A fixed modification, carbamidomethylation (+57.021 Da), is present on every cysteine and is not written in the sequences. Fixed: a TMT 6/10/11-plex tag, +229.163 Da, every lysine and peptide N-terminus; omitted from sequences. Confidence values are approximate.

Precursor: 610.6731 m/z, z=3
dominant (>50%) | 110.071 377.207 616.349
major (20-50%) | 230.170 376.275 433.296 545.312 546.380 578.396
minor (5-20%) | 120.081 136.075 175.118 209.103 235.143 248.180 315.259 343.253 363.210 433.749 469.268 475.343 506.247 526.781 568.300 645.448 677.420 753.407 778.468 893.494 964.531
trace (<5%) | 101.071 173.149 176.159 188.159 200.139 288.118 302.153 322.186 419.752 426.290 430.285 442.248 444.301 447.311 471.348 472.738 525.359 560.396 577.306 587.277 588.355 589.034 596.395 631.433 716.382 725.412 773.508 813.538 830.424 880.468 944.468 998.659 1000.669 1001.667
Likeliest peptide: ISDAHLADTMIGK
Certainty: probable
Modifications: only the fixed ones | Elemental formula: C74[13C]8H138N18[15N]2O24S | Calculated mass: 1829.0123 Da | Precursor error: -8.1 ppm | Bonds covered: 12 of 12 | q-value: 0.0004 | Neutral mass: 1828.997 Da | Residues the ladder does not order: none
Annotation:
ion	m/z
imm H	110.071
internal AH	209.103
cleaved tag	230.170
internal ADT	288.118
internal MIG	302.153
a1	315.259
internal AHL	322.186
b1	343.253
y1	376.275
b5^2+	377.207
b2	430.285
y2	433.296
b6^2+	433.749
b7^2+	469.268
b8^2+	526.781
b3	545.312
y3	546.380
b9-18^2+	568.300
b9^2+	577.306
a4	588.355
b4	616.349
y4	677.420
a5	725.412
b5	753.407
y5	778.468
y6	893.494
y7	964.531

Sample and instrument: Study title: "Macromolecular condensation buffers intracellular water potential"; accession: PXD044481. Sample species: Mus musculus. The digest was prepared with trypsin. Run on Q Exactive, fragmented with HCD.